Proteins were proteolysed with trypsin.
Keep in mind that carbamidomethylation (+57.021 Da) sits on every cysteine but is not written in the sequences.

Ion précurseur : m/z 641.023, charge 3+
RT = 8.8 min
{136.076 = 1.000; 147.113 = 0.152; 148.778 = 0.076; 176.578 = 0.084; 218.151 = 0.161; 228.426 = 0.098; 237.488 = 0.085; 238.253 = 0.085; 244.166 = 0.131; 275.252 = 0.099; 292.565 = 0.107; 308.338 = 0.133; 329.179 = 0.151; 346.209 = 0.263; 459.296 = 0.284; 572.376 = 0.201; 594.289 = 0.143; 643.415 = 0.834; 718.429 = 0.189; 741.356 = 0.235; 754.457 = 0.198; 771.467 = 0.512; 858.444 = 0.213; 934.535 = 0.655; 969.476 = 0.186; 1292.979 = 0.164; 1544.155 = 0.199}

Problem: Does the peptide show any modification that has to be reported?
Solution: Yes (oxidation on M1).

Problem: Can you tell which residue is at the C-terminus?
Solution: Lysine (K)

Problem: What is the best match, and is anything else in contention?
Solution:
1. M(ox)SGIQLEVLYQALLQAK	0.99

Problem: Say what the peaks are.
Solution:
| m/z | ion |
|---|---|
| 136.076 | Y immonium |
| 147.113 | y1 |
| 218.151 | y2 |
| 329.179 | y3-NH3 |
| 346.209 | y3 |
| 459.296 | y4 |
| 572.376 | y5 |
| 643.415 | y6 |
| 754.457 | y7-NH3 |
| 771.467 | y7 |
| 934.535 | y8 |

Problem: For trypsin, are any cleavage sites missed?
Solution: None present.

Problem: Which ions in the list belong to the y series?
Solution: y1, y2, y3, y4, y5, y6, y7 and y8.

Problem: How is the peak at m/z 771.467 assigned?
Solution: The ion y7 accounts for m/z 771.467: the last 7 residues (QALLQAK), charge 1+.